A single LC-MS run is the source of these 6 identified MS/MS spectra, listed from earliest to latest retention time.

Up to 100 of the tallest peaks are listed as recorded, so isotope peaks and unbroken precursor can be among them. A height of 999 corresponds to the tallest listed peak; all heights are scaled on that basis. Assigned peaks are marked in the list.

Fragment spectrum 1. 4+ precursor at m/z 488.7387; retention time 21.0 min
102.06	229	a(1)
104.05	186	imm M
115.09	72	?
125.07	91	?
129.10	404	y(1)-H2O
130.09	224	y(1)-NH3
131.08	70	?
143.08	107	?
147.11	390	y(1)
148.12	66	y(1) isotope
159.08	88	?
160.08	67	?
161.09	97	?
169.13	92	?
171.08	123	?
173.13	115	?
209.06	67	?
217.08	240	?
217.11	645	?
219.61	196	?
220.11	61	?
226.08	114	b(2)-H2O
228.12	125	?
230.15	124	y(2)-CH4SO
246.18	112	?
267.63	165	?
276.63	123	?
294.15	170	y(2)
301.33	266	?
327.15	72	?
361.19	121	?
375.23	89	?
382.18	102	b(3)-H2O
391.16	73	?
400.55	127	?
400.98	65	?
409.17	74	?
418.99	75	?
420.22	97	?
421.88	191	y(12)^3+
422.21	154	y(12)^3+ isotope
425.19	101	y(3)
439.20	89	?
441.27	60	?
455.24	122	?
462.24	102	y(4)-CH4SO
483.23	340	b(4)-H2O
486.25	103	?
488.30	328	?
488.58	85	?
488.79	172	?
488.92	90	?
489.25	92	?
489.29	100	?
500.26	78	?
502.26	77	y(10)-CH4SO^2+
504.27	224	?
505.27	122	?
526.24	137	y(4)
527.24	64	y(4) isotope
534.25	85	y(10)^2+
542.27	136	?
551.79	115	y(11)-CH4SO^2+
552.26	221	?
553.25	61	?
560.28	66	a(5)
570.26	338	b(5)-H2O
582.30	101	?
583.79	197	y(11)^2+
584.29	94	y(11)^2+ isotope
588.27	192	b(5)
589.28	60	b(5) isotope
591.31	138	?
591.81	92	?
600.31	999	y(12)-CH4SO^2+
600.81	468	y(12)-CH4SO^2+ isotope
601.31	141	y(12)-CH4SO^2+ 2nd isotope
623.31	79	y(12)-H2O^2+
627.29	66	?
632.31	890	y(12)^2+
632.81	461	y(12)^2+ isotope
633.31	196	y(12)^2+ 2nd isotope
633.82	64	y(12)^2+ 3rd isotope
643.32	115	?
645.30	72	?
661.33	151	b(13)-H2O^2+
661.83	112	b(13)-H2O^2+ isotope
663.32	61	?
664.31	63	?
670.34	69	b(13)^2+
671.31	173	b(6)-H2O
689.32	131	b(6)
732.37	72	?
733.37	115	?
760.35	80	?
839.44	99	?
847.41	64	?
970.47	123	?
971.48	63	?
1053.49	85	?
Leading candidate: ENRTSTPVRSPGGSTMM[Oxidation]K (prob. 90%); or ENRTSTPVRSPGGSTM[Oxidation]MK (prob. 5%)
The site of the modification is ambiguous.
Modifications: oxidation on M17 | Chemical formula: C77H134N26O29S2 | Theoretical neutral mass: 1950.9251 Da | Residues the ladder does not order: E1-S5, R9-G13

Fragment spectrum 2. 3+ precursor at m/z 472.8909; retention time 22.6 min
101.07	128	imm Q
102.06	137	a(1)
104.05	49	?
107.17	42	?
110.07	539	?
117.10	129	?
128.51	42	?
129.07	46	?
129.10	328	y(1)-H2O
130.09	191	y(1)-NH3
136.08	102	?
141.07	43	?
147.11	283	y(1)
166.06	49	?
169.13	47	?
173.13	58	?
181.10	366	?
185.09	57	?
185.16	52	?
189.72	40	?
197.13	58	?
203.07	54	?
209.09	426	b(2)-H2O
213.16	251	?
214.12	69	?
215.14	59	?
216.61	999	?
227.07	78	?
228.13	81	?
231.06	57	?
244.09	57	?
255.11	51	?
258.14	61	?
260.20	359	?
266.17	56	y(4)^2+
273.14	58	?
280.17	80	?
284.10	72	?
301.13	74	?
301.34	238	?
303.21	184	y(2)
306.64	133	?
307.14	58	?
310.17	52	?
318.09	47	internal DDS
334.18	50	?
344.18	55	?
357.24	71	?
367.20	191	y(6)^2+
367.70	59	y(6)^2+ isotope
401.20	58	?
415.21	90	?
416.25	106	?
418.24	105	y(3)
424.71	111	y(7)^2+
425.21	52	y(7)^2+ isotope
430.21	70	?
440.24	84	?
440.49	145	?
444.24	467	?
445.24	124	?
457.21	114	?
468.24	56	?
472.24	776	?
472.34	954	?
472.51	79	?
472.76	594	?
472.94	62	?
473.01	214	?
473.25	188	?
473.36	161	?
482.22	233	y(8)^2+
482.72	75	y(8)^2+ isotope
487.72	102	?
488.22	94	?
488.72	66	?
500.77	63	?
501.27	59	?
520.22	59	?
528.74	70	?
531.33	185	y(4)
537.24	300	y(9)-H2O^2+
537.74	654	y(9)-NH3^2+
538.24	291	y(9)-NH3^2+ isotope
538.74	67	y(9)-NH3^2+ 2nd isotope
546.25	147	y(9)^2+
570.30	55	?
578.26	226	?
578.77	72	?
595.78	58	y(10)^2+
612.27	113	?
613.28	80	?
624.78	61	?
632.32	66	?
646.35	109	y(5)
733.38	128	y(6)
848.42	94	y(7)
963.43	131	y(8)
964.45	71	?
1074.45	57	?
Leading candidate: EPVQDDSDLDRK (prob. 99%)
Modifications: none | Chemical formula: C57H93N17O25 | Theoretical neutral mass: 1415.6529 Da | Residues the ladder does not order: E1-P2

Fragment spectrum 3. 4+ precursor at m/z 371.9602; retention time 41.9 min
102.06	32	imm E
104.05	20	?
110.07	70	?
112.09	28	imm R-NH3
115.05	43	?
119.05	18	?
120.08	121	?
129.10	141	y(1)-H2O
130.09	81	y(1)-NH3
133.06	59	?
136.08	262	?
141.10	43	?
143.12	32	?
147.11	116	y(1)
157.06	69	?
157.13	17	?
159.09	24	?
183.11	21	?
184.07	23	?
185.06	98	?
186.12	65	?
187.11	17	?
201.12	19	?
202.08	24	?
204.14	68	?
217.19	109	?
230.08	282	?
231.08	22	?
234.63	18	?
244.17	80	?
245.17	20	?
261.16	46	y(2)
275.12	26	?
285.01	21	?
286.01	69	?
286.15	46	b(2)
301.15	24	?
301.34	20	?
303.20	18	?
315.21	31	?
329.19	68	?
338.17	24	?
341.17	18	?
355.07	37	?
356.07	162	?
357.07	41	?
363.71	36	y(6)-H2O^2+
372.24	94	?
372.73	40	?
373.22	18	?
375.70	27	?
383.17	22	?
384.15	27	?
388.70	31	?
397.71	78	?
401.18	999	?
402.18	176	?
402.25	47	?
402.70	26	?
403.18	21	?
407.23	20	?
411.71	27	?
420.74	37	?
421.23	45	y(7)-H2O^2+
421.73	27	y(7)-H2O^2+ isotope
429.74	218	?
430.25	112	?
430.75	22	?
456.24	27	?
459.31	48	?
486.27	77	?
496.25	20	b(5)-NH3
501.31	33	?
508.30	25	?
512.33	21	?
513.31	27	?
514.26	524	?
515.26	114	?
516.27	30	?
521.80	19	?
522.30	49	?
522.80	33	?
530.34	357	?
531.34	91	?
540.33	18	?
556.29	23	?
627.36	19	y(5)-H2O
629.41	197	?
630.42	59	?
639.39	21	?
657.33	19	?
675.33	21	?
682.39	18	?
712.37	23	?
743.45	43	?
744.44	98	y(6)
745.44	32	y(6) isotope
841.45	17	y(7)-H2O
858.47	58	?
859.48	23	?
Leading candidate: REGLGLDVERVNK (prob. 90%)
Modifications: none | Chemical formula: C62H109N21O21 | Theoretical neutral mass: 1483.8107 Da | Residues the ladder does not order: R1-E2, G3-D7, V8-V11

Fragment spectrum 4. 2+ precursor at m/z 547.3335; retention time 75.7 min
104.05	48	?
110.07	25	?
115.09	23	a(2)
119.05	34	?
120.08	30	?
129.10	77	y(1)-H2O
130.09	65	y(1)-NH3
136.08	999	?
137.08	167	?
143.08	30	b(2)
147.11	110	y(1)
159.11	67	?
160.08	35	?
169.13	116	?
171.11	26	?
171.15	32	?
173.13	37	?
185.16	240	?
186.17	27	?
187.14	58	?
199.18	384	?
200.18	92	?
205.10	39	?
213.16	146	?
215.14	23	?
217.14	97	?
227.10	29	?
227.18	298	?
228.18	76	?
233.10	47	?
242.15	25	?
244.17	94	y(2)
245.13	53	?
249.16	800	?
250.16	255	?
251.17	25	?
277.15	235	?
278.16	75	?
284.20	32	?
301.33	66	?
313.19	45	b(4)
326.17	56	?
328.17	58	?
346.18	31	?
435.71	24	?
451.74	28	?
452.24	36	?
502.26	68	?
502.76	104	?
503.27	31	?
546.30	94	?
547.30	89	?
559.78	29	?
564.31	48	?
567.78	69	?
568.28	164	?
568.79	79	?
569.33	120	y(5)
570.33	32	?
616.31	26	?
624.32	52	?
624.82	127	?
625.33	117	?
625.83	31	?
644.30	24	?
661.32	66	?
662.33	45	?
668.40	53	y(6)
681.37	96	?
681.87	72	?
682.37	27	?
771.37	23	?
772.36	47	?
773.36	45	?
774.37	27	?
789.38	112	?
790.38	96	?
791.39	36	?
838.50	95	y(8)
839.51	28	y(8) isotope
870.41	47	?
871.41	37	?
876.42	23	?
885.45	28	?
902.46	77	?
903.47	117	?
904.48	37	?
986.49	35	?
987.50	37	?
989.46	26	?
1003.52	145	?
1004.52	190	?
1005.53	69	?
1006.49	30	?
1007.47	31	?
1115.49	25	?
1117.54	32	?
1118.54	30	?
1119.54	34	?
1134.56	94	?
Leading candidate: AAIGLVPEVPK (prob. 90%)
Modifications: none | Chemical formula: C51H88N12O14 | Theoretical neutral mass: 1092.6543 Da | Residues the ladder does not order: P7-V9
Likely co-fragmented peptide: YIILMTLQDRNEK, charge 3, m/z 546.29; its peaks: b(2) at 277.15; y(4) at 546.30; y(5) at 661.32; y(6) at 789.38; y(7) at 902.46; y(8) at 1003.52; y(9) at 1134.56

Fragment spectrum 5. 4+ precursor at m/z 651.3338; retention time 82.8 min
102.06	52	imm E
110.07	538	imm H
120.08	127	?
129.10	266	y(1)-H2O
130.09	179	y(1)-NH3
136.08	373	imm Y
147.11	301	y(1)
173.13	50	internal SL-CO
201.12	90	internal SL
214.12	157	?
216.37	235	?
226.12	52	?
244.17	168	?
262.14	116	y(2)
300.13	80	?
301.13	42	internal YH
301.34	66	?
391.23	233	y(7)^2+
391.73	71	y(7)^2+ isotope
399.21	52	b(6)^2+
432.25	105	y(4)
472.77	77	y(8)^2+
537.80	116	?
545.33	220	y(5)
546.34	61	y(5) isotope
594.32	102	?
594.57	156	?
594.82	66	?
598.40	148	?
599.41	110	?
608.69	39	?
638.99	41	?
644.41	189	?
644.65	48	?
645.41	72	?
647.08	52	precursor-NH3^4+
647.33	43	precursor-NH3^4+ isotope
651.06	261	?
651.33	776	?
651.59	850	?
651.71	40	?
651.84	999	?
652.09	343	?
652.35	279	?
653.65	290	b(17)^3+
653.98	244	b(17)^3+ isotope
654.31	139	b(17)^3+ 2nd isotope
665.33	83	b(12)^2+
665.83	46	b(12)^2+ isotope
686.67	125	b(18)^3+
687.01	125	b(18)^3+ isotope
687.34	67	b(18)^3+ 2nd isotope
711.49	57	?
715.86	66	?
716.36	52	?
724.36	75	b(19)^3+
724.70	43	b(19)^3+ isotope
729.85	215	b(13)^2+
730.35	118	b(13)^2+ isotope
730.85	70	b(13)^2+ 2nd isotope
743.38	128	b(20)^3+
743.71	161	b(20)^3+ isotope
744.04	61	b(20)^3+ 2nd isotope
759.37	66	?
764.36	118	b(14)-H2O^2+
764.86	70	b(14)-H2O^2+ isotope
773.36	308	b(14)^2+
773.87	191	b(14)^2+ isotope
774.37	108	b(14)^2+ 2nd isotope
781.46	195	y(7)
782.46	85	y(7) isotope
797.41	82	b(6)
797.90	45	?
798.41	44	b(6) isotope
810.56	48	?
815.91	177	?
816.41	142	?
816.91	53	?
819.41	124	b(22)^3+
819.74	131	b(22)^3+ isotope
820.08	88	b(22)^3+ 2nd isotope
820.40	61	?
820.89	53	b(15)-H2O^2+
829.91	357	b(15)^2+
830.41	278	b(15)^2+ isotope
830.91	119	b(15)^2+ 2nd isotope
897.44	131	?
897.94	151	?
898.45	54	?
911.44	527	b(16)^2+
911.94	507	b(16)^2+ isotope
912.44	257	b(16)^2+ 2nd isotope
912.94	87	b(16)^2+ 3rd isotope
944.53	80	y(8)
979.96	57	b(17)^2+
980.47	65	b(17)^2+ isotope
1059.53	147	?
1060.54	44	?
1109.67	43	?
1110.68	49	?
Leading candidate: [Acetyl]-ADQRQRSLSTSGESLYHVLGLDK (prob. 99%)
Modifications: acetylation on the N-terminus | Chemical formula: C110H180N34O39 | Theoretical neutral mass: 2601.3147 Da | Residues the ladder does not order: A1-R6, S7-G12

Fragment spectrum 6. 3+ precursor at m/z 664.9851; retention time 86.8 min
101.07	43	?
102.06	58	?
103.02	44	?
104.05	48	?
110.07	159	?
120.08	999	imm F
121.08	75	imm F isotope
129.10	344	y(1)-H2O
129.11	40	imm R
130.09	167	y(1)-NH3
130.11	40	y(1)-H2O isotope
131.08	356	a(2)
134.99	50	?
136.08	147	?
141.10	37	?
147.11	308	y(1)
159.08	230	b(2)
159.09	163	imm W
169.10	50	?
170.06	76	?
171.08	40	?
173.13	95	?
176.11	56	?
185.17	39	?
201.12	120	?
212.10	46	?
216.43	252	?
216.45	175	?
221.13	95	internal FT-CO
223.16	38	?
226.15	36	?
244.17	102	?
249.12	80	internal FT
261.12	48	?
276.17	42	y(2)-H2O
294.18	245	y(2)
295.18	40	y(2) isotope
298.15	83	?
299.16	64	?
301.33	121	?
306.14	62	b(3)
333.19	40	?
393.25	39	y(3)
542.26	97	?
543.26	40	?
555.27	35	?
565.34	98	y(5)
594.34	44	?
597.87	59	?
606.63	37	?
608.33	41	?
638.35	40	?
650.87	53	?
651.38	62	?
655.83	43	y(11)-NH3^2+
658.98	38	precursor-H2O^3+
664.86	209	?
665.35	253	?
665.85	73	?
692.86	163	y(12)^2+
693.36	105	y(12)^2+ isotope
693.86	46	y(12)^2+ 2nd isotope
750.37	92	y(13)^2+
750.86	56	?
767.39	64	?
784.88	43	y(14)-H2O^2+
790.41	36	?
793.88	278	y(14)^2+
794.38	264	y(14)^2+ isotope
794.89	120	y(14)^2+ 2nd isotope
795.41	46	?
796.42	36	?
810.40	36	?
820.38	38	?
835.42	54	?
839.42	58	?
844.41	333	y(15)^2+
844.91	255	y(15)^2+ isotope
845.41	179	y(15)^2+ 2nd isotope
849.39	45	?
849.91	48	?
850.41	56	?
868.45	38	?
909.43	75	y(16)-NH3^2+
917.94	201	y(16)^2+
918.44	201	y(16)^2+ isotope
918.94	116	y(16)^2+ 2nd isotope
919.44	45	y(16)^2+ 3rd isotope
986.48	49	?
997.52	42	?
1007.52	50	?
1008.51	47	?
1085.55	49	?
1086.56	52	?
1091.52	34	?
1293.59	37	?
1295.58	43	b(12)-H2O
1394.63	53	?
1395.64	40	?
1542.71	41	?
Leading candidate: SAFTSDGWFRTGDTAVFK (prob. 99%)
Modifications: none | Chemical formula: C91H129N23O28 | Theoretical neutral mass: 1991.9377 Da | Residues the ladder does not order: S1-A2, G7-D13, T14-A15

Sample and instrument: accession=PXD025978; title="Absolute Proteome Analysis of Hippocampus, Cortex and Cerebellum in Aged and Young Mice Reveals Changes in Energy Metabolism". The sample is from Mus musculus. Conditions of this sample: strain: C57BL/10J; extract: SDS lysate, MED FASP LysC and trypsin digest. enzyme=trypsin. The spectra come from Q Exactive HF, and fragmentation was by HCD.